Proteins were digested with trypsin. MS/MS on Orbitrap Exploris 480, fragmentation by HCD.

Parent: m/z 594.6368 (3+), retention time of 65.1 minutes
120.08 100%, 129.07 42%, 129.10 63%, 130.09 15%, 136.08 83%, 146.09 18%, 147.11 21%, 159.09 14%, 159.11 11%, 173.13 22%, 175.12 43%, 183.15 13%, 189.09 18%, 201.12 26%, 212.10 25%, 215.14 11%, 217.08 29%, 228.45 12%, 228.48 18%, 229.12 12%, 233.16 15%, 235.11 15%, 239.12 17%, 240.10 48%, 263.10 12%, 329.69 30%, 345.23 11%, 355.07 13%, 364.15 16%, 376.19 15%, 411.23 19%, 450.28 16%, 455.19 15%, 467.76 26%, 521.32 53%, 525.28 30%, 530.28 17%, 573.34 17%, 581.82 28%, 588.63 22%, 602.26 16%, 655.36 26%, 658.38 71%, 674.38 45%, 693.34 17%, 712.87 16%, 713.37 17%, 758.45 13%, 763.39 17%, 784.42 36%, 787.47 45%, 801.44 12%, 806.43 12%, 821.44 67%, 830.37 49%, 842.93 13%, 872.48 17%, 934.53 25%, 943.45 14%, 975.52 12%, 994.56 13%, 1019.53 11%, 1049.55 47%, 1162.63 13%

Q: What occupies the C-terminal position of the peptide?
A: K, lysine.

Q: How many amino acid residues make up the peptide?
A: A total of 14 residues.

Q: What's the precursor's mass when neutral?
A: 1780.889 Da, i.e. (m/z − 1.00728) × 3.

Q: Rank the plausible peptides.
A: QQTDFLDIYHAFRK - 99%

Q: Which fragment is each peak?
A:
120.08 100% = imm(F), 129.07 42% = ?, 129.10 63% = y1-H2O, 130.09 15% = y1-NH3, 136.08 83% = imm(Y), 146.09 18% = ?, 147.11 21% = y1, 159.09 14% = ?, 159.11 11% = ?, 173.13 22% = ?, 175.12 43% = ?, 183.15 13% = ?, 189.09 18% = int(TD-CO), 201.12 26% = int(LD-CO), 212.10 25% = ?, 215.14 11% = ?, 217.08 29% = int(TD), 228.45 12% = ?, 228.48 18% = ?, 229.12 12% = int(LD), 233.16 15% = ?, 235.11 15% = int(DF-CO), 239.12 17% = b2-H2O, 240.10 48% = b2-NH3, 263.10 12% = int(DF), 329.69 30% = y5(2+), 345.23 11% = ?, 355.07 13% = ?, 364.15 16% = int(TDF), 376.19 15% = int(DFL), 411.23 19% = y6(2+), 450.28 16% = y3, 455.19 15% = b4-H2O, 467.76 26% = y7(2+), 521.32 53% = y4, 525.28 30% = y8(2+), 530.28 17% = ?, 573.34 17% = ?, 581.82 28% = y9(2+), 588.63 22% = precursor-H2O(3+), 602.26 16% = b5-H2O, 655.36 26% = y10(2+), 658.38 71% = y5, 674.38 45% = ?, 693.34 17% = ?, 712.87 16% = y11(2+), 713.37 17% = y11(2+)+i, 758.45 13% = ?, 763.39 17% = y12(2+), 784.42 36% = ?, 787.47 45% = ?, 801.44 12% = ?, 806.43 12% = ?, 821.44 67% = y6, 830.37 49% = b7-H2O, 842.93 13% = ?, 872.48 17% = ?, 934.53 25% = y7, 943.45 14% = b8-H2O, 975.52 12% = ?, 994.56 13% = ?, 1019.53 11% = ?, 1049.55 47% = y8, 1162.63 13% = y9

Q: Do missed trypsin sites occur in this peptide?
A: 1 (after R13).

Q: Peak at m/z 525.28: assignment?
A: Identity of m/z 525.28: y8(2+) - the last 8 residues (DIYHAFRK), charge 2+.

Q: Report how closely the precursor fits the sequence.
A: The expected m/z is 594.6372, making the error -0.6 ppm.

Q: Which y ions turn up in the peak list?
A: y1, y3, y4, y5, y6, y7, y8, y9, y10, y11 and y12.